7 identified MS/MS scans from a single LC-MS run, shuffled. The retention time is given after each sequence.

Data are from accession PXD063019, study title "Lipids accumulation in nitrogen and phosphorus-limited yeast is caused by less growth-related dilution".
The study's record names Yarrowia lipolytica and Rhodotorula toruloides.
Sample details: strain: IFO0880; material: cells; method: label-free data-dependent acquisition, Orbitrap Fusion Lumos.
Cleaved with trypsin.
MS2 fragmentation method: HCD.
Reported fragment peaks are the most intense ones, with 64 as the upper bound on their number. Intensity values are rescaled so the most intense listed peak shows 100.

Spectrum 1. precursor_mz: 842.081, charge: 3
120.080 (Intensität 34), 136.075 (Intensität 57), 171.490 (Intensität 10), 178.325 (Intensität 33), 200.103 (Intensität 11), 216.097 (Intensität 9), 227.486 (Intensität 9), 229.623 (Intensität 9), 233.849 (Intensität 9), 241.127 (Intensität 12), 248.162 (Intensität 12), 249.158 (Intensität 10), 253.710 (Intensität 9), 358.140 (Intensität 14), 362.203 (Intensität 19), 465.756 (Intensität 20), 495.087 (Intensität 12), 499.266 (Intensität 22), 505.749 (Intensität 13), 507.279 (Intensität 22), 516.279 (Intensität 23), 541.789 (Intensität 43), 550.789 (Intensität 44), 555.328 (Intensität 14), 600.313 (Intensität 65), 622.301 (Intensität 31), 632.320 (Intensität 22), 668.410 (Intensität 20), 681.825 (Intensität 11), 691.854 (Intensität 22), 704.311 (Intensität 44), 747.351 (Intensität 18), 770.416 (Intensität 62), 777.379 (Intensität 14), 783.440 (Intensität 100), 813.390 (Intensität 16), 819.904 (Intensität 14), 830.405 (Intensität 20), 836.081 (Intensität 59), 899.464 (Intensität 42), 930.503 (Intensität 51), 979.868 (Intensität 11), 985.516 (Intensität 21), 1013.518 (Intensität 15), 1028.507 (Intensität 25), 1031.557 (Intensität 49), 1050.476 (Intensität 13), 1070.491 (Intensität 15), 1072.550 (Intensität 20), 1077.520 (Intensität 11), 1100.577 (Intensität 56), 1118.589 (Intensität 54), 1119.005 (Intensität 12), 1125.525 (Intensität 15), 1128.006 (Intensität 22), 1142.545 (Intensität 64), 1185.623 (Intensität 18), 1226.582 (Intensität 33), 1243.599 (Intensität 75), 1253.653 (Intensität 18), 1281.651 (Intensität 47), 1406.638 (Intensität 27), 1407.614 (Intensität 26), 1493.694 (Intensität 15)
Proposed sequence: TRLPSIDFTSYTNEEGITHNTK 99%
Matched peaks:
120.080 (Intensität 34) imm(F), 136.075 (Intensität 57) imm(Y), 171.490 (Intensität 10) unassigned, 178.325 (Intensität 33) unassigned, 200.103 (Intensität 11) unassigned, 216.097 (Intensität 9) internal TN, 227.486 (Intensität 9) unassigned, 229.623 (Intensität 9) unassigned, 233.849 (Intensität 9) unassigned, 241.127 (Intensität 12) b2-NH3, 248.162 (Intensität 12) y2, 249.158 (Intensität 10) unassigned, 253.710 (Intensität 9) unassigned, 358.140 (Intensität 14) unassigned, 362.203 (Intensität 19) y3, 465.756 (Intensität 20) b8^2, 495.087 (Intensität 12) unassigned, 499.266 (Intensität 22) y4, 505.749 (Intensität 13) y9-H2O^2, 507.279 (Intensität 22) b9-H2O^2, 516.279 (Intensität 23) b9^2, 541.789 (Intensität 43) unassigned, 550.789 (Intensität 44) b10-H2O^2, 555.328 (Intensität 14) b5, 600.313 (Intensität 65) y5, 622.301 (Intensität 31) y11^2, 632.320 (Intensität 22) b11-H2O^2, 668.410 (Intensität 20) b6, 681.825 (Intensität 11) unassigned, 691.854 (Intensität 22) b12^2, 704.311 (Intensität 44) unassigned, 747.351 (Intensität 18) y13^2, 770.416 (Intensität 62) y7, 777.379 (Intensität 14) unassigned, 783.440 (Intensität 100) b7, 813.390 (Intensität 16) b14^2, 819.904 (Intensität 14) unassigned, 830.405 (Intensität 20) unassigned, 836.081 (Intensität 59) p-H2O^3, 899.464 (Intensität 42) y8, 930.503 (Intensität 51) b8, 979.868 (Intensität 11) unassigned, 985.516 (Intensität 21) unassigned, 1013.518 (Intensität 15) unassigned, 1028.507 (Intensität 25) y9, 1031.557 (Intensität 49) b9, 1050.476 (Intensität 13) unassigned, 1070.491 (Intensität 15) unassigned, 1072.550 (Intensität 20) unassigned, 1077.520 (Intensität 11) y19^2, 1100.577 (Intensität 56) b10-H2O, 1118.589 (Intensität 54) b10, 1119.005 (Intensität 12) unassigned, 1125.525 (Intensität 15) y10-NH3, 1128.006 (Intensität 22) unassigned, 1142.545 (Intensität 64) y10, 1185.623 (Intensität 18) unassigned, 1226.582 (Intensität 33) y11-NH3, 1243.599 (Intensität 75) y11, 1253.653 (Intensität 18) a11, 1281.651 (Intensität 47) b11, 1406.638 (Intensität 27) unassigned, 1407.614 (Intensität 26) unassigned, 1493.694 (Intensität 15) y13
Eluted at 61.7 min

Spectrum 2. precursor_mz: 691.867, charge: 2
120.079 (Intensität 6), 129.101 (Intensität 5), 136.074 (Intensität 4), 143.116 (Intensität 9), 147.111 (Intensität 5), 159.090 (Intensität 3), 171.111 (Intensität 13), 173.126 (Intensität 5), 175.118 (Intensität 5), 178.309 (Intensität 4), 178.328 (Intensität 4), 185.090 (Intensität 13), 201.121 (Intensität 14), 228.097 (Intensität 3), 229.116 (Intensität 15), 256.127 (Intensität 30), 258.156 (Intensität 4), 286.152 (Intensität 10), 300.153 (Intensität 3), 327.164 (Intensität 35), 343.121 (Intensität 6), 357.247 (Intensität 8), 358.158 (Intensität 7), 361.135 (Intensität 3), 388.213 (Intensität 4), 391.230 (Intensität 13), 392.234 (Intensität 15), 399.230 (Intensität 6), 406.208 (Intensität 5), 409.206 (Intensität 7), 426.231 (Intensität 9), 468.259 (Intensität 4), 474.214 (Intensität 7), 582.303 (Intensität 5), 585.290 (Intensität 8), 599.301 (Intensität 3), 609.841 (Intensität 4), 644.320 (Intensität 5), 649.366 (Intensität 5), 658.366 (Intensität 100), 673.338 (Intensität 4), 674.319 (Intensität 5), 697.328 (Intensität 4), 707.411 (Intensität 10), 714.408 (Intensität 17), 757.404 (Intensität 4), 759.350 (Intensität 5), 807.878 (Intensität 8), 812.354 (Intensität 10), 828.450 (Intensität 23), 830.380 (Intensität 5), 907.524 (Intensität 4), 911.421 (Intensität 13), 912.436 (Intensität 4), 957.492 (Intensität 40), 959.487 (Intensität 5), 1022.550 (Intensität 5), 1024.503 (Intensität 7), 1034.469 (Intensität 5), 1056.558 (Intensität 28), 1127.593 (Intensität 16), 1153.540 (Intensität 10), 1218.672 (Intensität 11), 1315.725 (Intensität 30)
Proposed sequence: [Acetyl]-AAAAVENPVELTR 99%
Matched peaks:
120.079 (Intensität 6) unassigned, 129.101 (Intensität 5) unassigned, 136.074 (Intensität 4) unassigned, 143.116 (Intensität 9) unassigned, 147.111 (Intensität 5) unassigned, 159.090 (Intensität 3) unassigned, 171.111 (Intensität 13) unassigned, 173.126 (Intensität 5) unassigned, 175.118 (Intensität 5) y1, 178.309 (Intensität 4) unassigned, 178.328 (Intensität 4) unassigned, 185.090 (Intensität 13) b2, 201.121 (Intensität 14) unassigned, 228.097 (Intensität 3) unassigned, 229.116 (Intensität 15) unassigned, 256.127 (Intensität 30) b3, 258.156 (Intensität 4) y2-H2O, 286.152 (Intensität 10) unassigned, 300.153 (Intensität 3) internal AVE, 327.164 (Intensität 35) b4, 343.121 (Intensität 6) unassigned, 357.247 (Intensität 8) unassigned, 358.158 (Intensität 7) unassigned, 361.135 (Intensität 3) unassigned, 388.213 (Intensität 4) unassigned, 391.230 (Intensität 13) unassigned, 392.234 (Intensität 15) unassigned, 399.230 (Intensität 6) unassigned, 406.208 (Intensität 5) unassigned, 409.206 (Intensität 7) unassigned, 426.231 (Intensität 9) b5, 468.259 (Intensität 4) unassigned, 474.214 (Intensität 7) unassigned, 582.303 (Intensität 5) unassigned, 585.290 (Intensität 8) unassigned, 599.301 (Intensität 3) unassigned, 609.841 (Intensität 4) unassigned, 644.320 (Intensität 5) unassigned, 649.366 (Intensität 5) unassigned, 658.366 (Intensität 100) unassigned, 673.338 (Intensität 4) unassigned, 674.319 (Intensität 5) unassigned, 697.328 (Intensität 4) unassigned, 707.411 (Intensität 10) unassigned, 714.408 (Intensität 17) y6, 757.404 (Intensität 4) unassigned, 759.350 (Intensität 5) unassigned, 807.878 (Intensität 8) unassigned, 812.354 (Intensität 10) unassigned, 828.450 (Intensität 23) y7, 830.380 (Intensität 5) unassigned, 907.524 (Intensität 4) unassigned, 911.421 (Intensität 13) unassigned, 912.436 (Intensität 4) unassigned, 957.492 (Intensität 40) y8, 959.487 (Intensität 5) unassigned, 1022.550 (Intensität 5) unassigned, 1024.503 (Intensität 7) unassigned, 1034.469 (Intensität 5) unassigned, 1056.558 (Intensität 28) y9, 1127.593 (Intensität 16) y10, 1153.540 (Intensität 10) unassigned, 1218.672 (Intensität 11) unassigned, 1315.725 (Intensität 30) unassigned
Eluted at 66.1 min

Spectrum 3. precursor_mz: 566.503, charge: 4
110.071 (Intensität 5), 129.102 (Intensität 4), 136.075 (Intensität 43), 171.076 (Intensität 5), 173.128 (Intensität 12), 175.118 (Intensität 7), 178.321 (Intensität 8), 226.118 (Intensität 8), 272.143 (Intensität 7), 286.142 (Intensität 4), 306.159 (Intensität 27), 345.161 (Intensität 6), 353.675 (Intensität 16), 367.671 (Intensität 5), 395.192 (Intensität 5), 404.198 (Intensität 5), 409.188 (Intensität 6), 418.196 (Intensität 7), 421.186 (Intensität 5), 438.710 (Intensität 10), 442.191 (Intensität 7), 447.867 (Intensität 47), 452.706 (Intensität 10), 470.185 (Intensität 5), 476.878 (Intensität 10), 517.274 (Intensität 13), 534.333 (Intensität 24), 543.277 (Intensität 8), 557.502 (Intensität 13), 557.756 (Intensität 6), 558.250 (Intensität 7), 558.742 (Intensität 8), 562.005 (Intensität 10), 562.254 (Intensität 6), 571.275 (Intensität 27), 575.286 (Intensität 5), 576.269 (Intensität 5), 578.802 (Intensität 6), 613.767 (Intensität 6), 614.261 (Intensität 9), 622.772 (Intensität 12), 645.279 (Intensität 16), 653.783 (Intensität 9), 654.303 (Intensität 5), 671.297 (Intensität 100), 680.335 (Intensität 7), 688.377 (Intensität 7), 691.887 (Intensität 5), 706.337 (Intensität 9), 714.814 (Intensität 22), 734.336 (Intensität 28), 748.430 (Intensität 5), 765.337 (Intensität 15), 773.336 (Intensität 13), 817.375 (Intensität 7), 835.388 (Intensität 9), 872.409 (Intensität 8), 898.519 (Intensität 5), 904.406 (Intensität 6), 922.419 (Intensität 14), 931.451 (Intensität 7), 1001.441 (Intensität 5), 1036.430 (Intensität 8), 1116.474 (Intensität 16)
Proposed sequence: GRGGGWYTSPQDEVQSHDMR 99%
Matched peaks:
110.071 (Intensität 5) imm(H), 129.102 (Intensität 4) unassigned, 136.075 (Intensität 43) imm(Y), 171.076 (Intensität 5) unassigned, 173.128 (Intensität 12) unassigned, 175.118 (Intensität 7) y1, 178.321 (Intensität 8) unassigned, 226.118 (Intensität 8) internal PQ, 272.143 (Intensität 7) unassigned, 286.142 (Intensität 4) b6^2, 306.159 (Intensität 27) y2, 345.161 (Intensität 6) unassigned, 353.675 (Intensität 16) unassigned, 367.671 (Intensität 5) b7^2, 395.192 (Intensität 5) unassigned, 404.198 (Intensität 5) unassigned, 409.188 (Intensität 6) b8-H2O^2, 418.196 (Intensität 7) b8^2, 421.186 (Intensität 5) y3, 438.710 (Intensität 10) unassigned, 442.191 (Intensität 7) unassigned, 447.867 (Intensität 47) y11^3, 452.706 (Intensität 10) b9-H2O^2, 470.185 (Intensität 5) internal PQDE, 476.878 (Intensität 10) y12^3, 517.274 (Intensität 13) unassigned, 534.333 (Intensität 24) unassigned, 543.277 (Intensität 8) a6, 557.502 (Intensität 13) unassigned, 557.756 (Intensität 6) unassigned, 558.250 (Intensität 7) y4, 558.742 (Intensität 8) y9^2, 562.005 (Intensität 10) p-H2O^4, 562.254 (Intensität 6) p-NH3^4, 571.275 (Intensität 27) b6, 575.286 (Intensität 5) unassigned, 576.269 (Intensität 5) unassigned, 578.802 (Intensität 6) unassigned, 613.767 (Intensität 6) y10-H2O^2, 614.261 (Intensität 9) y10-NH3^2, 622.772 (Intensität 12) y10^2, 645.279 (Intensität 16) y5, 653.783 (Intensität 9) unassigned, 654.303 (Intensität 5) unassigned, 671.297 (Intensität 100) y11^2, 680.335 (Intensität 7) unassigned, 688.377 (Intensität 7) unassigned, 691.887 (Intensität 5) unassigned, 706.337 (Intensität 9) unassigned, 714.814 (Intensität 22) y12^2, 734.336 (Intensität 28) b7, 748.430 (Intensität 5) unassigned, 765.337 (Intensität 15) y13^2, 773.336 (Intensität 13) y6, 817.375 (Intensität 7) b8-H2O, 835.388 (Intensität 9) b8, 872.409 (Intensität 8) y7, 898.519 (Intensität 5) unassigned, 904.406 (Intensität 6) b9-H2O, 922.419 (Intensität 14) b9, 931.451 (Intensität 7) unassigned, 1001.441 (Intensität 5) y8, 1036.430 (Intensität 8) b19-NH3^2, 1116.474 (Intensität 16) y9
Eluted at 39.7 min

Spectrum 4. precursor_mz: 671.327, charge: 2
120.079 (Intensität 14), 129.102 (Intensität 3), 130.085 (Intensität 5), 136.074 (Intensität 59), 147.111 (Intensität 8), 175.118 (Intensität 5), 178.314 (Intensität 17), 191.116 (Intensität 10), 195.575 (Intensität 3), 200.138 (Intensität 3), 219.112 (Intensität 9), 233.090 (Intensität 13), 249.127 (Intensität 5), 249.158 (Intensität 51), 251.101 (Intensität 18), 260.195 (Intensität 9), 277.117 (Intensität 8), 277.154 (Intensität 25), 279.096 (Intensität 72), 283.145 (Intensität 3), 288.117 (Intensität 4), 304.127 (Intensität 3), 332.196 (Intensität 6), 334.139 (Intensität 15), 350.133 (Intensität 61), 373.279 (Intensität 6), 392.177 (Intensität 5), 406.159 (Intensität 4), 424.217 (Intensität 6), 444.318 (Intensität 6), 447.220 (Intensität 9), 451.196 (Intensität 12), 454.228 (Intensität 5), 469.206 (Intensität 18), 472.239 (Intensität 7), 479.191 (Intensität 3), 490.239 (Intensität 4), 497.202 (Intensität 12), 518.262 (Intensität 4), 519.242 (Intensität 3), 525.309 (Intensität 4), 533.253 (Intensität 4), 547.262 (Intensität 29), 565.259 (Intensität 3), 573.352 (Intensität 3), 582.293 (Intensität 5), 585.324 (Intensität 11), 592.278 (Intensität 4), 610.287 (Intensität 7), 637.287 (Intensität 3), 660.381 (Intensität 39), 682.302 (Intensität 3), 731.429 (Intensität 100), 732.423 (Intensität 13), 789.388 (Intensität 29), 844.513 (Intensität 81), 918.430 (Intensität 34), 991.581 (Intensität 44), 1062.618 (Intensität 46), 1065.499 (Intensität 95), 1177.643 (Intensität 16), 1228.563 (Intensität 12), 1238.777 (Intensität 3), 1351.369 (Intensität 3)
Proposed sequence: LYFEELGWER 99%
Matched peaks:
120.079 (Intensität 14) imm(F), 129.102 (Intensität 3) unassigned, 130.085 (Intensität 5) unassigned, 136.074 (Intensität 59) imm(Y), 147.111 (Intensität 8) unassigned, 175.118 (Intensität 5) y1, 178.314 (Intensität 17) unassigned, 191.116 (Intensität 10) unassigned, 195.575 (Intensität 3) unassigned, 200.138 (Intensität 3) unassigned, 219.112 (Intensität 9) unassigned, 233.090 (Intensität 13) unassigned, 249.127 (Intensität 5) unassigned, 249.158 (Intensität 51) a2, 251.101 (Intensität 18) unassigned, 260.195 (Intensität 9) unassigned, 277.117 (Intensität 8) unassigned, 277.154 (Intensität 25) b2, 279.096 (Intensität 72) unassigned, 283.145 (Intensität 3) unassigned, 288.117 (Intensität 4) unassigned, 304.127 (Intensität 3) unassigned, 332.196 (Intensität 6) unassigned, 334.139 (Intensität 15) unassigned, 350.133 (Intensität 61) unassigned, 373.279 (Intensität 6) unassigned, 392.177 (Intensität 5) unassigned, 406.159 (Intensität 4) internal FEE, 424.217 (Intensität 6) b3, 444.318 (Intensität 6) unassigned, 447.220 (Intensität 9) unassigned, 451.196 (Intensität 12) unassigned, 454.228 (Intensität 5) unassigned, 469.206 (Intensität 18) unassigned, 472.239 (Intensität 7) unassigned, 479.191 (Intensität 3) unassigned, 490.239 (Intensität 4) y3, 497.202 (Intensität 12) unassigned, 518.262 (Intensität 4) unassigned, 519.242 (Intensität 3) internal FEEL, 525.309 (Intensität 4) unassigned, 533.253 (Intensität 4) y8^2, 547.262 (Intensität 29) y4, 565.259 (Intensität 3) unassigned, 573.352 (Intensität 3) unassigned, 582.293 (Intensität 5) unassigned, 585.324 (Intensität 11) unassigned, 592.278 (Intensität 4) unassigned, 610.287 (Intensität 7) unassigned, 637.287 (Intensität 3) unassigned, 660.381 (Intensität 39) unassigned, 682.302 (Intensität 3) b5, 731.429 (Intensität 100) unassigned, 732.423 (Intensität 13) unassigned, 789.388 (Intensität 29) y6, 844.513 (Intensität 81) unassigned, 918.430 (Intensität 34) y7, 991.581 (Intensität 44) unassigned, 1062.618 (Intensität 46) unassigned, 1065.499 (Intensität 95) y8, 1177.643 (Intensität 16) unassigned, 1228.563 (Intensität 12) y9, 1238.777 (Intensität 3) unassigned, 1351.369 (Intensität 3) unassigned
Eluted at 74.6 min

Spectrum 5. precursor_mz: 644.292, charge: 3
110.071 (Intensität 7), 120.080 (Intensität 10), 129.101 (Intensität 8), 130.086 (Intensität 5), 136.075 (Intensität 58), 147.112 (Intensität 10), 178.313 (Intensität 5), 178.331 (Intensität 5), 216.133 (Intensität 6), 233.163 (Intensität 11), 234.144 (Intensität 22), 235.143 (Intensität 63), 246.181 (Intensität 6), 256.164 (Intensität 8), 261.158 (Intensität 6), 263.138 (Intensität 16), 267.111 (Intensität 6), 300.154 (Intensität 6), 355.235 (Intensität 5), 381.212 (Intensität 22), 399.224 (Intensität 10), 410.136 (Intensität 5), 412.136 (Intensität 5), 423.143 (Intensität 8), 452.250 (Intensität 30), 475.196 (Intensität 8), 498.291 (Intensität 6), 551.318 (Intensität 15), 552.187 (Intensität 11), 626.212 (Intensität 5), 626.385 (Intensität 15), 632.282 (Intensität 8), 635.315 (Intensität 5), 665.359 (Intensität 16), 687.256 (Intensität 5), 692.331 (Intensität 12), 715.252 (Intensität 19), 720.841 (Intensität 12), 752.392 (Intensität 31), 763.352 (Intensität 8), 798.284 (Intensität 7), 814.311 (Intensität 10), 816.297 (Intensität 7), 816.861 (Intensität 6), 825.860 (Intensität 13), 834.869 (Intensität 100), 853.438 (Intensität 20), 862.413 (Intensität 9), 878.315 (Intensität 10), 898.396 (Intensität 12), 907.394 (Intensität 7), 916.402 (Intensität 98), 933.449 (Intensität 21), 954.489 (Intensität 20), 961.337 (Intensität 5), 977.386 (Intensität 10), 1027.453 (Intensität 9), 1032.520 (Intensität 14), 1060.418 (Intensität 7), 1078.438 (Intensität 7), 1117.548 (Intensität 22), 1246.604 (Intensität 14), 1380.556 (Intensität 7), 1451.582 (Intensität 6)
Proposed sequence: VYC[Nethylmaleimide]GHEYTTSNVAFSK 99%
Matched peaks:
110.071 (Intensität 7) imm(H), 120.080 (Intensität 10) imm(F), 129.101 (Intensität 8) y1-H2O, 130.086 (Intensität 5) y1-NH3, 136.075 (Intensität 58) imm(Y), 147.112 (Intensität 10) y1, 178.313 (Intensität 5) unassigned, 178.331 (Intensität 5) unassigned, 216.133 (Intensität 6) y2-H2O, 233.163 (Intensität 11) unassigned, 234.144 (Intensität 22) y2, 235.143 (Intensität 63) a2, 246.181 (Intensität 6) unassigned, 256.164 (Intensität 8) unassigned, 261.158 (Intensität 6) unassigned, 263.138 (Intensität 16) b2, 267.111 (Intensität 6) internal HE, 300.154 (Intensität 6) unassigned, 355.235 (Intensität 5) unassigned, 381.212 (Intensität 22) y3, 399.224 (Intensität 10) unassigned, 410.136 (Intensität 5) unassigned, 412.136 (Intensität 5) unassigned, 423.143 (Intensität 8) internal C[Nethylmaleimide]GH, 452.250 (Intensität 30) y4, 475.196 (Intensität 8) unassigned, 498.291 (Intensität 6) unassigned, 551.318 (Intensität 15) y5, 552.187 (Intensität 11) internal C[Nethylmaleimide]GHE, 626.212 (Intensität 5) unassigned, 626.385 (Intensität 15) unassigned, 632.282 (Intensität 8) unassigned, 635.315 (Intensität 5) unassigned, 665.359 (Intensität 16) y6, 687.256 (Intensität 5) unassigned, 692.331 (Intensität 12) y12^2, 715.252 (Intensität 19) unassigned, 720.841 (Intensität 12) y13^2, 752.392 (Intensität 31) y7, 763.352 (Intensität 8) unassigned, 798.284 (Intensität 7) unassigned, 814.311 (Intensität 10) b6, 816.297 (Intensität 7) unassigned, 816.861 (Intensität 6) unassigned, 825.860 (Intensität 13) y14-H2O^2, 834.869 (Intensität 100) y14^2, 853.438 (Intensität 20) y8, 862.413 (Intensität 9) unassigned, 878.315 (Intensität 10) unassigned, 898.396 (Intensität 12) unassigned, 907.394 (Intensität 7) y15-H2O^2, 916.402 (Intensität 98) y15^2, 933.449 (Intensität 21) unassigned, 954.489 (Intensität 20) y9, 961.337 (Intensität 5) unassigned, 977.386 (Intensität 10) b7, 1027.453 (Intensität 9) unassigned, 1032.520 (Intensität 14) unassigned, 1060.418 (Intensität 7) b8-H2O, 1078.438 (Intensität 7) b8, 1117.548 (Intensität 22) y10, 1246.604 (Intensität 14) y11, 1380.556 (Intensität 7) b11, 1451.582 (Intensität 6) unassigned
Eluted at 44.6 min

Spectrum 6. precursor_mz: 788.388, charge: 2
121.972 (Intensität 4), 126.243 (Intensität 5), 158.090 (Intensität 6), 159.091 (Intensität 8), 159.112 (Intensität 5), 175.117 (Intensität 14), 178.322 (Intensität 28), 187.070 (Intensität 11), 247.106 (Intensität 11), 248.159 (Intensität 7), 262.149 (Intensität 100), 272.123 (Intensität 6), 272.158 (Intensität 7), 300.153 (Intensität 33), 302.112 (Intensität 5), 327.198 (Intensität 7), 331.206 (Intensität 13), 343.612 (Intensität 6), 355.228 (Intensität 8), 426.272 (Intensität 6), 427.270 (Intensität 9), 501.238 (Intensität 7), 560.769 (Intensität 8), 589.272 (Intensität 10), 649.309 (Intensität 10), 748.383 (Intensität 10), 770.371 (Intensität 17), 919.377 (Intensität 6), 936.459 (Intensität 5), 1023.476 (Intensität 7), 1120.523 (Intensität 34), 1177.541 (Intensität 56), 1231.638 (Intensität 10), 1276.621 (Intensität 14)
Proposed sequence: DAIVGPSGMVANTDTK 99%
Matched peaks:
121.972 (Intensität 4) unassigned, 126.243 (Intensität 5) unassigned, 158.090 (Intensität 6) unassigned, 159.091 (Intensität 8) unassigned, 159.112 (Intensität 5) unassigned, 175.117 (Intensität 14) unassigned, 178.322 (Intensität 28) unassigned, 187.070 (Intensität 11) b2, 247.106 (Intensität 11) unassigned, 248.159 (Intensität 7) y2, 262.149 (Intensität 100) unassigned, 272.123 (Intensität 6) unassigned, 272.158 (Intensität 7) a3, 300.153 (Intensität 33) b3, 302.112 (Intensität 5) unassigned, 327.198 (Intensität 7) unassigned, 331.206 (Intensität 13) unassigned, 343.612 (Intensität 6) unassigned, 355.228 (Intensität 8) unassigned, 426.272 (Intensität 6) unassigned, 427.270 (Intensität 9) unassigned, 501.238 (Intensität 7) unassigned, 560.769 (Intensität 8) y11^2, 589.272 (Intensität 10) y12^2, 649.309 (Intensität 10) y6, 748.383 (Intensität 10) y7, 770.371 (Intensität 17) unassigned, 919.377 (Intensität 6) unassigned, 936.459 (Intensität 5) y9, 1023.476 (Intensität 7) y10, 1120.523 (Intensität 34) y11, 1177.541 (Intensität 56) y12, 1231.638 (Intensität 10) unassigned, 1276.621 (Intensität 14) y13
Eluted at 49.2 min

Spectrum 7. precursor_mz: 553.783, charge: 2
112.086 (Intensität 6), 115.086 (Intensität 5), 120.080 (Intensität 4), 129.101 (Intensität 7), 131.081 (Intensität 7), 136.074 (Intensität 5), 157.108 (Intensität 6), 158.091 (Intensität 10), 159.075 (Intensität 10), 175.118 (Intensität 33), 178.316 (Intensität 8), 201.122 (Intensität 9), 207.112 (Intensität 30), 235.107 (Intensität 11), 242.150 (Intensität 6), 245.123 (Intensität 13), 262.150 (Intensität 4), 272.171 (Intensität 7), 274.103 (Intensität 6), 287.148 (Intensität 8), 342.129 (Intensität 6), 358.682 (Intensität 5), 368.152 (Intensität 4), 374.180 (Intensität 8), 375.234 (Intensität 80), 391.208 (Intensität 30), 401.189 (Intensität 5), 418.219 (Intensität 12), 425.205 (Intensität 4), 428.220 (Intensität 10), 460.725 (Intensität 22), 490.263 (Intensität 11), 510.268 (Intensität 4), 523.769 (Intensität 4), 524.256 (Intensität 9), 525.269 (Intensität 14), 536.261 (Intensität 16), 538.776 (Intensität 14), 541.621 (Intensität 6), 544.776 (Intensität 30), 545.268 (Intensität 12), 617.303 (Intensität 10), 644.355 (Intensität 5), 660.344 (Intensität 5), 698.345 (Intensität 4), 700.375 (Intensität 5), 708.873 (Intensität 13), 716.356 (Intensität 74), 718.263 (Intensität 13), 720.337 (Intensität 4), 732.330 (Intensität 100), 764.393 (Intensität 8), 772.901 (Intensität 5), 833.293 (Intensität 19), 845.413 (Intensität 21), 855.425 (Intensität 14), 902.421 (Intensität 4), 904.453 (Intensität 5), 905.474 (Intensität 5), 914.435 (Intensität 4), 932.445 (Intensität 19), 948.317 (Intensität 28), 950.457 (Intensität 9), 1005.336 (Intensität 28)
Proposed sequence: SFRPEDISR 99%
Matched peaks:
112.086 (Intensität 6) imm(R-NH3), 115.086 (Intensität 5) unassigned, 120.080 (Intensität 4) imm(F), 129.101 (Intensität 7) unassigned, 131.081 (Intensität 7) unassigned, 136.074 (Intensität 5) unassigned, 157.108 (Intensität 6) y1-H2O, 158.091 (Intensität 10) y1-NH3, 159.075 (Intensität 10) unassigned, 175.118 (Intensität 33) y1, 178.316 (Intensität 8) unassigned, 201.122 (Intensität 9) internal IS, 207.112 (Intensität 30) a2, 235.107 (Intensität 11) b2, 242.150 (Intensität 6) unassigned, 245.123 (Intensität 13) y2-NH3, 262.150 (Intensität 4) y2, 272.171 (Intensität 7) unassigned, 274.103 (Intensität 6) unassigned, 287.148 (Intensität 8) unassigned, 342.129 (Intensität 6) internal PED, 358.682 (Intensität 5) y6^2, 368.152 (Intensität 4) unassigned, 374.180 (Intensität 8) b3-NH3, 375.234 (Intensität 80) y3, 391.208 (Intensität 30) b3, 401.189 (Intensität 5) unassigned, 418.219 (Intensität 12) unassigned, 425.205 (Intensität 4) unassigned, 428.220 (Intensität 10) y7-NH3^2, 460.725 (Intensität 22) unassigned, 490.263 (Intensität 11) y4, 510.268 (Intensität 4) y8^2, 523.769 (Intensität 4) unassigned, 524.256 (Intensität 9) unassigned, 525.269 (Intensität 14) unassigned, 536.261 (Intensität 16) unassigned, 538.776 (Intensität 14) unassigned, 541.621 (Intensität 6) unassigned, 544.776 (Intensität 30) p-H2O^2, 545.268 (Intensität 12) p-NH3^2, 617.303 (Intensität 10) b5, 644.355 (Intensität 5) unassigned, 660.344 (Intensität 5) unassigned, 698.345 (Intensität 4) y6-H2O, 700.375 (Intensität 5) unassigned, 708.873 (Intensität 13) unassigned, 716.356 (Intensität 74) y6, 718.263 (Intensität 13) unassigned, 720.337 (Intensität 4) unassigned, 732.330 (Intensität 100) b6, 764.393 (Intensität 8) unassigned, 772.901 (Intensität 5) unassigned, 833.293 (Intensität 19) unassigned, 845.413 (Intensität 21) b7, 855.425 (Intensität 14) y7-NH3, 902.421 (Intensität 4) unassigned, 904.453 (Intensität 5) a8, 905.474 (Intensität 5) unassigned, 914.435 (Intensität 4) b8-H2O, 932.445 (Intensität 19) b8, 948.317 (Intensität 28) unassigned, 950.457 (Intensität 9) unassigned, 1005.336 (Intensität 28) unassigned
Further peaks fit a co-eluting peptide: TGDDC[Nethylmaleimide]SC[Nethylmaleimide]R, 2+, precursor 553.70. Ions: b2 159.075, b3 274.103, y4 718.263, y5 833.293, y6 948.317, y7 1005.336
Eluted at 30.7 min